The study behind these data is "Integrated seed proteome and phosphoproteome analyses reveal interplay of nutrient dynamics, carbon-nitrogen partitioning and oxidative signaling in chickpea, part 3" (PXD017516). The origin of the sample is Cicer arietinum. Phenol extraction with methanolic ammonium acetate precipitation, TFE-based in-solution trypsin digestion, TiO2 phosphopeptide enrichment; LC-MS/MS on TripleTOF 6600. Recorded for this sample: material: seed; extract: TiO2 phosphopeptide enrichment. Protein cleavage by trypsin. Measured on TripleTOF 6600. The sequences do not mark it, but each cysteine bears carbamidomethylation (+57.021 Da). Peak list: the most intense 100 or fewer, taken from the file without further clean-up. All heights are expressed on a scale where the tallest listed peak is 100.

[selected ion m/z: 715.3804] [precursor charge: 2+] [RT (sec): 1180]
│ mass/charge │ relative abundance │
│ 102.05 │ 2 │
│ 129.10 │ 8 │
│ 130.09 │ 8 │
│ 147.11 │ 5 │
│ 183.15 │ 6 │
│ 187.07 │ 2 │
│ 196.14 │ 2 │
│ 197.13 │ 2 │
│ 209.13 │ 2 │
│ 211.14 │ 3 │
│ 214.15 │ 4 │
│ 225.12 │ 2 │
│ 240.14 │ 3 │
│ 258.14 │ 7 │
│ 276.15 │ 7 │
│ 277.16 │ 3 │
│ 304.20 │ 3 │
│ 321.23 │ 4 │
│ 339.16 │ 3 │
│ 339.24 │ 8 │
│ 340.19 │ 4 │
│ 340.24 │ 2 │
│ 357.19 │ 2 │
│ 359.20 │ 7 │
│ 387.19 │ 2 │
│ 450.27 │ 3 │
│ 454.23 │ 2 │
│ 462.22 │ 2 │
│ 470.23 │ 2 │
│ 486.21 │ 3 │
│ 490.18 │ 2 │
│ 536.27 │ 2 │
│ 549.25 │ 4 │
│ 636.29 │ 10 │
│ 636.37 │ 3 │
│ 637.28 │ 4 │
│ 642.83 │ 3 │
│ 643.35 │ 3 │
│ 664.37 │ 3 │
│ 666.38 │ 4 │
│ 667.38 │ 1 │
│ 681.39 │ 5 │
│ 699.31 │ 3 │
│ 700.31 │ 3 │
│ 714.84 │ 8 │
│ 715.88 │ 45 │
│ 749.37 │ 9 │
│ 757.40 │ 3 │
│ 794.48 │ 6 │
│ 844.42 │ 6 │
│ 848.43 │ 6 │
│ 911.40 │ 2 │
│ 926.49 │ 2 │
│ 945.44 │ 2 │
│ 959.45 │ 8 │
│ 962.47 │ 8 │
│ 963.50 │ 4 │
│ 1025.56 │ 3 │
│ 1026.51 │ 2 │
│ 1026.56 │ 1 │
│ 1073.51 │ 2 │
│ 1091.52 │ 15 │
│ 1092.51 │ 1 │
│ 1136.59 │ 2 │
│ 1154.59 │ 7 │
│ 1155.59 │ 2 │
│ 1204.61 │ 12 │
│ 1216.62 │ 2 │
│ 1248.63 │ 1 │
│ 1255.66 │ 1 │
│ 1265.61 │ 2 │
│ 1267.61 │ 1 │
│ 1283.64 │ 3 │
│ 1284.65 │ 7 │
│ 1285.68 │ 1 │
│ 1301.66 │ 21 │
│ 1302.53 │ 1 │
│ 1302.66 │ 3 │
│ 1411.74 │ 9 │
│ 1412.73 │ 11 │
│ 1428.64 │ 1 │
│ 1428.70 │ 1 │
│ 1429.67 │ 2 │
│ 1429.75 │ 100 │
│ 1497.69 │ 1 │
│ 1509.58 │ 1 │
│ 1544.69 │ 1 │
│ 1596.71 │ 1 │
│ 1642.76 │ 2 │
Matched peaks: 147.11 y1 +K, 276.15 y2 +E, 462.22 y4 +GE, 549.25 y5 +S, 636.29 y6 +S, 749.37 y7 +I, 848.43 y8 +V, 962.47 y9 +N, 1091.52 y10 +E, 1204.61 y11 +I, 1301.66 y12 +P, 339.24 b3 +KPI, 681.39 b6 +ENV, 794.48 b7 +I, 1025.56 b10 +SSG, 1154.59 b11 +E, 1283.64 b12 +E, 129.10 y1-H2O, 258.14 y2-H2O, 387.19 y3-H2O, 945.44 y9-NH3, 1073.51 y10-H2O, 1284.65 y12-NH3, 642.83 y12-NH3²⁺, 209.13 b2-NH3, 321.23 b3-H2O, 450.27 b4-H2O, 664.37 b6-NH3, 1136.59 b11-H2O, 1429.75 precursor, 183.15 internal-PI-CO, 211.14 internal-PI, 340.19 internal-PIE, 454.23 internal-PIEN, 666.38 internal-PIENVI, 277.16 y2 13C, 340.24 b3 13C, 667.38 internal-PIENVI 13C, 1026.56 b10 13C, 1155.59 b11 13C, 1302.66 y12 13C
Suggested sequence: KPIENVISSGEEK (firm, 99%)
Modifications: none
Share of listed intensity explained: 63%
From protein: Seed biotin-containing protein SBP65 (LOC101504303, A0A1S2XET4)